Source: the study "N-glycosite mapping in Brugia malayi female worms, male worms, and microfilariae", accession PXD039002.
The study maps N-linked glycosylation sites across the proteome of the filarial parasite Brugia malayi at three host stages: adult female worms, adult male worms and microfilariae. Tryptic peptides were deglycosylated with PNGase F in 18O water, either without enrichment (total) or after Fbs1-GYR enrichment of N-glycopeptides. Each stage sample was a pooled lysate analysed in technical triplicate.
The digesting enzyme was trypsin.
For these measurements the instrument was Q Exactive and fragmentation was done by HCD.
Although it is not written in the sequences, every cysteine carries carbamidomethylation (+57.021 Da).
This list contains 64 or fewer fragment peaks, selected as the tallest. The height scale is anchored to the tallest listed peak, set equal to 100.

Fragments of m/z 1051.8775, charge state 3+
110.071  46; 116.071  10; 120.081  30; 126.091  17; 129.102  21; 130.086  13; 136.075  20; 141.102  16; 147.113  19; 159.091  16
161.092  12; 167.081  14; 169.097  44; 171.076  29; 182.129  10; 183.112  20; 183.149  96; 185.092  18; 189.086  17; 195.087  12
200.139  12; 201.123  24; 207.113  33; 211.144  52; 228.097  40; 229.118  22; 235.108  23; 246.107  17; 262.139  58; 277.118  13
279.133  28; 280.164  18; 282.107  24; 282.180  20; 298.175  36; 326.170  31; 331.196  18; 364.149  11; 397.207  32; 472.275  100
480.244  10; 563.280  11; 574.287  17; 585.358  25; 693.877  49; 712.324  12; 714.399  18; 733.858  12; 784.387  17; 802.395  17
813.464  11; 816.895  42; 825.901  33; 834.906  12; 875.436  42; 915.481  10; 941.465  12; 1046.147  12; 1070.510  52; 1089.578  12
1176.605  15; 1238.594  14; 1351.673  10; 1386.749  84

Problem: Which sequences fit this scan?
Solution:
1) TSGLSTSGHLEPALDTTVPLSFEVELPIDK (confidence 99%)

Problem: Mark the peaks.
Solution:
110.07 → imm. H
120.08 → imm. F
129.10 → y1-H2O
130.09 → y1-NH3
141.10 → int. PA-CO
147.11 → y1
161.09 → a2
169.10 → int. PA
171.08 → b2-H2O
183.11 → int. LS-H2O
183.15 → int. PL-CO
189.09 → b2
195.09 → int. GH
201.12 → int. LS
207.11 → int. SF-CO
211.14 → int. PL
228.10 → b3-H2O
229.12 → int. LD
235.11 → int. SF
246.11 → b3
262.14 → y2
277.12 → int. FE
280.16 → int. TVP-H2O
282.18 → int. PAL
298.18 → int. TVP
326.17 → int. PID
364.15 → int. SFE
397.21 → int. PALD
472.28 → y4
574.29 → int. PLSFE
585.36 → y5
693.88 → y12 2+
714.40 → y6
733.86 → b15 2+
784.39 → b16 2+
813.46 → y7
825.90 → b17-H2O 2+
834.91 → b17 2+
875.44 → b18-H2O 2+
941.47 → b10
1070.51 → b11
1089.58 → y9
1176.61 → y10
1238.59 → b13
1351.67 → b14
1386.75 → y12